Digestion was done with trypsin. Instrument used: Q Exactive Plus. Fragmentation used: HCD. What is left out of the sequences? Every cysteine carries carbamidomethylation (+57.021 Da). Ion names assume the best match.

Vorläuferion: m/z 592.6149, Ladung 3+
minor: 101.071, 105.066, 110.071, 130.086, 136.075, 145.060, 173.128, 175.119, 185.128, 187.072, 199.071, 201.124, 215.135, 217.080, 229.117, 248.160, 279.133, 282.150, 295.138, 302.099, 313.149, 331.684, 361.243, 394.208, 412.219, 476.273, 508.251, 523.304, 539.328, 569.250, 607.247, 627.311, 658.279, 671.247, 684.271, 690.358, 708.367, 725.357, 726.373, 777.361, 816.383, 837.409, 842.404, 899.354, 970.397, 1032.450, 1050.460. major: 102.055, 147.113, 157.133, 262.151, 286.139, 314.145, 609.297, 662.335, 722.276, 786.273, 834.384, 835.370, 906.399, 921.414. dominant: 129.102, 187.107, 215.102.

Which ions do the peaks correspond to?
147.113 (y1+ +K) | 248.160 (y2+ +T) | 361.243 (y3+ +L) | 476.273 (y4+ +D) | 662.335 (y6+ +GE) | 777.361 (y7+ +N(deam)) | 834.384 (y8+ +G) | 921.414 (y9+ +S) | 1050.460 (y10+ +E) | 187.072 (b2+ +EG) | 412.219 (b4+ +KP) | 627.311 (b7+ +GGT) | 726.373 (b8+ +V) | 129.102 (y1-H2O+) | 130.086 (y1-NH3+) | 1032.450 (y10-H2O+) | 394.208 (b4-H2O+) | 508.251 (b6-H2O+) | 609.297 (b7-H2O+) | 708.367 (b8-H2O+) | 837.409 (b9-H2O+) | 102.055 (a1+) | 302.099 (internal N(deam)GE) | 313.149 (internal PGGT)

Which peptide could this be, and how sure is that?
EGKPGGTVESGN(deam)GEDLTK, probability 99%

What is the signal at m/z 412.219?
The peak at m/z 412.219 belongs to b4+, i.e. the first 4 residues (EGKP), charge 1+.